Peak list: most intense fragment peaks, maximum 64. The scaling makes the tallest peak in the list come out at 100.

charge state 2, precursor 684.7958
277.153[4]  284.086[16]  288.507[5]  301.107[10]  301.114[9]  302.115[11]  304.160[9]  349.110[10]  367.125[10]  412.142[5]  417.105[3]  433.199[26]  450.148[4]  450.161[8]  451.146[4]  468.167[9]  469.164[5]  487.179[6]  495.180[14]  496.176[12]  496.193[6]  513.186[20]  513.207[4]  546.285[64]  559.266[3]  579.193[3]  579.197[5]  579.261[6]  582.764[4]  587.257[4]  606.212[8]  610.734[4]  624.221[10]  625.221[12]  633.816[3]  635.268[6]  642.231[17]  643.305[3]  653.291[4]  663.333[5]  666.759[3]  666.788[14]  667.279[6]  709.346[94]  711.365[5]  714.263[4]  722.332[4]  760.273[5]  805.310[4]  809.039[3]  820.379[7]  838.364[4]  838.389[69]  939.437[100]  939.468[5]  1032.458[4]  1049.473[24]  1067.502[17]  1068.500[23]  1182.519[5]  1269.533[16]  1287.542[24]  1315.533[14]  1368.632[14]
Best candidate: [Carbamidomethyl]-EDQTEYLEER
Reliability: tentative, 55%
Other candidates: E[Carbamidomethyl]DQTEYLEER (doubtful, 30%)
Neutral mass: 1367.577 Da
Matched peaks for the leading candidate:
y7 939.437
y5 709.346
y6 838.389
y4 546.285
y3 433.199
b4-H2O 513.186
b5-H2O 642.231
y8 1067.502
b2-H2O 284.086
y2 304.160
y6-H2O 820.379
y9 1182.519
b3-H2O 412.142
y9-H2O 2+ 582.764
internal YL 277.153

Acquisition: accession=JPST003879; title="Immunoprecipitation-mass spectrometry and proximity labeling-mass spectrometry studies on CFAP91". Sample species: Mus musculus. The study asks which proteins interact with or lie close to the radial spoke 3 protein CFAP91 in mouse testis and sperm. Testis lysates from wild-type mice and from Cfap91 knockout mice rescued with a CFAP91-BioID2-3xFLAG transgene were immunoprecipitated with anti-FLAG. Sperm from the same genotypes were biotin-labelled and streptavidin pull-downs were analysed by LC-MS/MS. Conditions of this sample: method: nanoLC-MS/MS, timsTOF Pro. Peptides were produced with trypsin as the protease.